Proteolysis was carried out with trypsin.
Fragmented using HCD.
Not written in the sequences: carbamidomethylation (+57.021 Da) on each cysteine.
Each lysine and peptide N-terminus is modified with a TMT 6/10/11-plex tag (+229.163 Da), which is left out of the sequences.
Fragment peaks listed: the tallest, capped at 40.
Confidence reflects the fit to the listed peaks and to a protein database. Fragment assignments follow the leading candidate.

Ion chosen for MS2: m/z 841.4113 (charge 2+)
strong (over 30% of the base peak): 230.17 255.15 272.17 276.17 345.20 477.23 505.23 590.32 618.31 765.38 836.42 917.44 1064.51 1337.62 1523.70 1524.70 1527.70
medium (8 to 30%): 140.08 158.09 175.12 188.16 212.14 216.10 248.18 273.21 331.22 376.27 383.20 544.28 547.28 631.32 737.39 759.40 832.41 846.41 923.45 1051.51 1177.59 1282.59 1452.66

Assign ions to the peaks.
175.12 (y1); 272.17 (y2); 544.28 (y5); 631.32 (y6); 846.41 (y8); 917.44 (y9); 1064.51 (y10); 1177.59 (y11); 1337.62 (y12); 345.20 (b1); 505.23 (b2); 618.31 (b3); 765.38 (b4); 836.42 (b5); 923.45 (b6); 1051.51 (b7); 1282.59 (b10); 158.09 (y1-NH3); 255.15 (y2-NH3); 477.23 (a2); 590.32 (a3); 737.39 (a4); 832.41 (precursor-H2O²⁺); 216.10 (int(SQ)); 230.17 (tag ion)

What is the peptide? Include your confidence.
DCLFASQSGSQPR [near certain]

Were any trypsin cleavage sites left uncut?
No missed cleavages.

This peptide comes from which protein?
Alpha-mannosidase 2 (Man2a1, P27046, Mus musculus), residues 114 to 126.

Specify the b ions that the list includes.
b1, b2, b3, b4, b5, b6, b7 and b10.

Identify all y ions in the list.
y1, y2, y5, y6, y8, y9, y10, y11 and y12.